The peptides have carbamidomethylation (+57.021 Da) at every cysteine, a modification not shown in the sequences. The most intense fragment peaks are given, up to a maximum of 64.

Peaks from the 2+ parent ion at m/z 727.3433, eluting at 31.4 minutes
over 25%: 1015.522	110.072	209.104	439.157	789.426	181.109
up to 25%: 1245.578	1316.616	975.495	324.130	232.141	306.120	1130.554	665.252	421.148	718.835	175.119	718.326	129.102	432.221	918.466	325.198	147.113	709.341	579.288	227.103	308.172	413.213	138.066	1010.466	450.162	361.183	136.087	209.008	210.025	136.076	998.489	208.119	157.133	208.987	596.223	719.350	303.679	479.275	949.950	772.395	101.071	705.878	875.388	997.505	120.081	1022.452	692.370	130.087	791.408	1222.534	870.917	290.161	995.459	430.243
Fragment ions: 175.119 [y1 +R] | 232.141 [y2 +G] | 361.183 [y3 +E] | 432.221 [y4 +A] | 579.288 [y5 +F] | 692.370 [y6 +L] | 789.426 [y7 +P] | 918.466 [y8 +E] | 1015.522 [y9 +P] | 1130.554 [y10 +D] | 1245.578 [y11 +D] | 1316.616 [y12 +A] | 209.104 [b2 +HA] | 324.130 [b3 +D] | 439.157 [b4 +D] | 665.252 [b6 +PE] | 875.388 [b8 +PL] | 1022.452 [b9 +F] | 1222.534 [b11 +AE] | 772.395 [y7-NH3] | 997.505 [y9-H2O] | 998.489 [y9-NH3] | 306.120 [b3-H2O] | 421.148 [b4-H2O] | 181.109 [a2] | 718.326 [precursor-H2O(2+)] | 718.835 [precursor-NH3(2+)] | 227.103 [internal-PE] | 110.072 [Imm-H] | 120.081 [Imm-F]
Match: HADDPEPLFAEGR 99%
Chemical formula: C63H92N18O22; Calculated mass: 1452.6634 Da; Precursor mass error: +6.0 ppm; Intensity explained: 87%; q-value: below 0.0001; Observed mass: 1452.672 Da; Order not shown by the fragments: none

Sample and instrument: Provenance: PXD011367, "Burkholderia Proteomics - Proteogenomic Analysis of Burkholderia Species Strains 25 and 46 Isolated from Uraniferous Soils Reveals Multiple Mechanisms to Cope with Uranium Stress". The sample under study is from Burkholderia sp. H5.7(2011). Digestion was done with trypsin. Acquisition instrument: Q Exactive.